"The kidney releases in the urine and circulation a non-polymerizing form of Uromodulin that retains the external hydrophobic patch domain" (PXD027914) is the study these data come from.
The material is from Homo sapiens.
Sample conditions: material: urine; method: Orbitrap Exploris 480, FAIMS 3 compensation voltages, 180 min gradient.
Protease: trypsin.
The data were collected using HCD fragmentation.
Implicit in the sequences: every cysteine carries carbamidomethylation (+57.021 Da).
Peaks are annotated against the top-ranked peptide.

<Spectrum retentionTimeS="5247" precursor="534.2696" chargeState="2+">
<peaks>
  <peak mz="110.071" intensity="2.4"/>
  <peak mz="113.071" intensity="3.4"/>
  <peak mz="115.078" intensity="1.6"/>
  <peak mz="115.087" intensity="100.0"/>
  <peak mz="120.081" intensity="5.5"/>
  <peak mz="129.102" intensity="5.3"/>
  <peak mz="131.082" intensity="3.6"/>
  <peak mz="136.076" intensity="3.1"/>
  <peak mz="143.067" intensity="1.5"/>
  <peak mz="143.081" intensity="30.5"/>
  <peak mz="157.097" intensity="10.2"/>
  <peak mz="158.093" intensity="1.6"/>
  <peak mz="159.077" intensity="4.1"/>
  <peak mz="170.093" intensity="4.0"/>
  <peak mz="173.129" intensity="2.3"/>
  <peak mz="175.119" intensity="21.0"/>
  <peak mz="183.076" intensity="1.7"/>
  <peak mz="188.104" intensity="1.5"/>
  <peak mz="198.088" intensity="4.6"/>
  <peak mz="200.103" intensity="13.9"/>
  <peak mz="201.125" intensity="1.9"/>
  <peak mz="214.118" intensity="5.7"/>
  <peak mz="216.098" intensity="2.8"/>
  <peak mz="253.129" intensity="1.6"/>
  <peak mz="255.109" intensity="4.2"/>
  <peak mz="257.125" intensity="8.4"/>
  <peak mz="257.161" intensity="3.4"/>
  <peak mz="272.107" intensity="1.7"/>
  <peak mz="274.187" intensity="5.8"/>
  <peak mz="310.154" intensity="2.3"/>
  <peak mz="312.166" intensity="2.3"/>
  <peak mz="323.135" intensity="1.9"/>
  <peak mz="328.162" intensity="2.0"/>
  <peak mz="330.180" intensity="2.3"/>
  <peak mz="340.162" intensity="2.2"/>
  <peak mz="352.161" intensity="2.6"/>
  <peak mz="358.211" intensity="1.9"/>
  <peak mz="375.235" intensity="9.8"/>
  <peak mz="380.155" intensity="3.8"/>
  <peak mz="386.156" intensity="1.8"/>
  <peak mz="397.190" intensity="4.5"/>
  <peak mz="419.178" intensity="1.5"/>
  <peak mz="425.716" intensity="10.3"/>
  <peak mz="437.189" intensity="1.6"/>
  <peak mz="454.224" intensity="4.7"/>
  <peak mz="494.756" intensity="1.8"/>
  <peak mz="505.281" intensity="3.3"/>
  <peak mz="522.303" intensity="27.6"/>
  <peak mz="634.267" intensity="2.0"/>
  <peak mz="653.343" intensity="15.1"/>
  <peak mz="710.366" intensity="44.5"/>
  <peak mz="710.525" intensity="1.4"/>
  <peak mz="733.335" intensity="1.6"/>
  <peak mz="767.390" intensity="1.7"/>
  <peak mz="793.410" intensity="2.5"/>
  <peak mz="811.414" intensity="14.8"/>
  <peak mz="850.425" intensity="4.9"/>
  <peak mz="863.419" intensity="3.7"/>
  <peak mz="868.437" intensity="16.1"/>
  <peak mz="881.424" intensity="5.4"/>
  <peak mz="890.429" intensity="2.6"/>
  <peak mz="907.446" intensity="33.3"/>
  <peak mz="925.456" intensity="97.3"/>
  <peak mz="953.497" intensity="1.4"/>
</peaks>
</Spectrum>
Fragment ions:
175.119	y1 +R
274.187	y2 +V
375.235	y3 +T
522.303	y4 +F
653.343	y5 +M
710.366	y6 +G
811.414	y7 +T
868.437	y8 +G
925.456	y9 +G
143.081	b1 +[Carbamyl]-V
200.103	b2 +G
257.125	b3 +G
158.093	y1-NH3
257.161	y2-NH3
358.211	y3-NH3
505.281	y4-NH3
793.410	y7-H2O
850.425	y8-H2O
425.716	y8-H2O 2+
907.446	y9-H2O
454.224	y9-H2O 2+
340.162	b4-H2O
115.087	a1
131.082	internal GT-CO
159.077	internal GT
173.129	internal TV-CO
198.088	internal GGT-H2O
201.125	internal TV
216.098	internal GGT
437.189	internal TGMF
120.081	imm. F
Match: [Carbamyl]-VGGTGMFTVR
How sure: 0.80